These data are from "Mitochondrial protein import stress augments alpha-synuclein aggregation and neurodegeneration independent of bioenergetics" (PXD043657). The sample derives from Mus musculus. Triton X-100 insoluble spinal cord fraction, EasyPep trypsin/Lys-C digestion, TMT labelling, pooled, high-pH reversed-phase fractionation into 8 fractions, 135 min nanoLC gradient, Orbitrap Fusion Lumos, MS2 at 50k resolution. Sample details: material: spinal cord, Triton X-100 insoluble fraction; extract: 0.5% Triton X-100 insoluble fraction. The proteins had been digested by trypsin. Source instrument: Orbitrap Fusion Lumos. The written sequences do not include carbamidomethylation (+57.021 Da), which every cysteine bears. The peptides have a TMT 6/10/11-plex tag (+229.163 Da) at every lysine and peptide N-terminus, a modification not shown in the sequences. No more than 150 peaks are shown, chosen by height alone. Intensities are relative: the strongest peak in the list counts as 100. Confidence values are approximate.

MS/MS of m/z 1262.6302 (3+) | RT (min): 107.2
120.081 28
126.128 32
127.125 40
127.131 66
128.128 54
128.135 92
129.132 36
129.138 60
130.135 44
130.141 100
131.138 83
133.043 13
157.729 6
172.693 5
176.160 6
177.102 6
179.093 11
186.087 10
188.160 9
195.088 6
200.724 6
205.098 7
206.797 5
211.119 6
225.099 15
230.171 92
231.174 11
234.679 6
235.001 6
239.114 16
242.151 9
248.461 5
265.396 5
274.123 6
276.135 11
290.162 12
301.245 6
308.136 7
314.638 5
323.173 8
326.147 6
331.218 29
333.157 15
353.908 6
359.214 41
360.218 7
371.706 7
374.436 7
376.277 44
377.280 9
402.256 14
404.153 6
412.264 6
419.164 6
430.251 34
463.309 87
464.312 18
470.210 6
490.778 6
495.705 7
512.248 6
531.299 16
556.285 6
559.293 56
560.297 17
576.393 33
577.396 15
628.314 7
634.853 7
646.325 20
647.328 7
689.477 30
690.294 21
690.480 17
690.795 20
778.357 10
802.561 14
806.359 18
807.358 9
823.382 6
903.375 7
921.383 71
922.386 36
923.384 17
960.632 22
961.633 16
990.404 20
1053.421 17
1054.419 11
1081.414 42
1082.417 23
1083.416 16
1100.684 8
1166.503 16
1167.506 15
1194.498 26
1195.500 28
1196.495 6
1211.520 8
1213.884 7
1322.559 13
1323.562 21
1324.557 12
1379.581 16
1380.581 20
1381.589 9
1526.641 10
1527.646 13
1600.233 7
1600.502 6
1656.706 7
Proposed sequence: EAESCDCLQGFQLTHSLGGGTGSGM[Oxidation]GTLLISK (99%)
Molecular formula: C153[13C]8H263N41[15N]2O55S3
Cleavages seen: 17 of 31
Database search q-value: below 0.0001
Precursor neutral mass: 3784.869 Da
Residues whose order the peaks leave open: Q12-M25, G26-T27
Annotated peaks: 120.081 is immonium F | 126.128 is reporter | 127.125 is reporter | 127.131 is reporter | 128.128 is reporter | 128.135 is reporter | 129.132 is reporter | 129.138 is reporter | 130.135 is reporter | 130.141 is reporter | 131.138 is reporter | 133.043 is immonium C(cam) | 177.102 is GF-CO internal | 186.087 is QG internal | 205.098 is GF internal | 211.119 is TH-CO internal | 225.099 is HS internal | 230.171 is cleaved tag | 231.174 is cleaved tag 13C | 239.114 is TH internal | 242.151 is LQ internal | 274.123 is CL internal | 276.135 is FQ internal | 308.136 is THS-H2O internal | 326.147 is THS internal | 331.218 is a1 | 333.157 is QGF internal | 359.214 is b1 | 360.218 is b1 13C | 376.277 is y1 | 377.280 is y1 13C | 402.256 is a2 | 430.251 is b2 | 463.309 is y2 | 464.312 is y2 13C | 531.299 is a3 | 559.293 is b3 | 560.297 is b3 13C | 576.393 is y3 | 577.396 is y3 13C | 628.314 is b4-H2O | 646.325 is b4 | 647.328 is b4 13C | 689.477 is y4 | 690.480 is y4 13C | 778.357 is a5 | 802.561 is y5 | 806.359 is b5 | 807.358 is b5 13C | 903.375 is b6-H2O | 921.383 is b6 | 922.386 is b6 13C | 923.384 is b6 13C2 | 960.632 is y7 | 961.633 is y7 13C | 1053.421 is a7 | 1054.419 is a7 13C | 1081.414 is b7 | 1082.417 is b7 13C | 1083.416 is b7 13C2 | 1100.684 is y9-CH4SO | 1166.503 is a8 | 1167.506 is a8 13C | 1194.498 is b8 | 1195.500 is b8 13C | 1196.495 is b8 13C2 | 1322.559 is b9 | 1379.581 is b10 | 1380.581 is b10 13C | 1381.589 is b10 13C2 | 1526.641 is b11 | 1527.646 is b11 13C